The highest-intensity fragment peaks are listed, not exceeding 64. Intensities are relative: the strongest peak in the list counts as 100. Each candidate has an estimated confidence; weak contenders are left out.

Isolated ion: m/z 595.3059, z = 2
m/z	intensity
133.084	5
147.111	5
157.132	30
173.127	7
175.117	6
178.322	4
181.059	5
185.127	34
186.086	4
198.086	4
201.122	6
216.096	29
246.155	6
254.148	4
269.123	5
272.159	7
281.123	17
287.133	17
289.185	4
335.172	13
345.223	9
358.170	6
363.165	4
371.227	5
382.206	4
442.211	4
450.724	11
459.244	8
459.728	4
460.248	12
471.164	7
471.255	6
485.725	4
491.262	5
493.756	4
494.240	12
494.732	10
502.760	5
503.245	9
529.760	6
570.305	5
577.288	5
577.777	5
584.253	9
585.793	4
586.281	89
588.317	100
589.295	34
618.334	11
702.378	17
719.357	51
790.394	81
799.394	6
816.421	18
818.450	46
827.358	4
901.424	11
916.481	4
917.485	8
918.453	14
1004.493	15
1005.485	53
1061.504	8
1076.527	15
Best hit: LASQAMPGVGMK
Confidence: near certain, 99%
Mods: none
Calculated monoisotopic mass: 1188.5995 Da
Error: -1.9 ppm
Share of listed intensity explained: 56%
Backbone bonds with an ion: 9 of 11
Neutral mass: 1188.597 Da
Termini: one end was not made by the enzyme
Labelled peaks: 588.317 (y(6)) | 790.394 (y(8)) | 1005.485 (y(10)) | 719.357 (y(7)) | 185.127 (b(2)) | 157.132 (a(2)) | 216.096 (int(SQ)) | 287.133 (int(ASQ)) | 1076.527 (y(11)) | 918.453 (y(9)) | 335.172 (y(3)) | 494.240 (y(10)-18^2) | 901.424 (y(9)-17) | 494.732 (y(10)-17^2) | 503.245 (y(10)^2) | 272.159 (b(3)) | 358.170 (int(ASQA)) | 529.760 (y(11)-18^2) | 471.255 (b(5)) | 269.123 (int(ASQ-18)) | 491.262 (y(5)) | 147.111 (y(1)) | 442.211 (int(PGVGM)) | 382.206 (b(4)-18) | 254.148 (b(3)-18) | 198.086 (int(SQ-18)) | 459.728 (y(9)^2)

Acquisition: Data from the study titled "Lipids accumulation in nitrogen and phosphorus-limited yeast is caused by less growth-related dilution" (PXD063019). The study's record names Yarrowia lipolytica and Rhodotorula toruloides. The sample: strain: IFO0880; material: cells; method: label-free data-dependent acquisition, Orbitrap Fusion Lumos. Protease: trypsin. Fragmentation was done with HCD.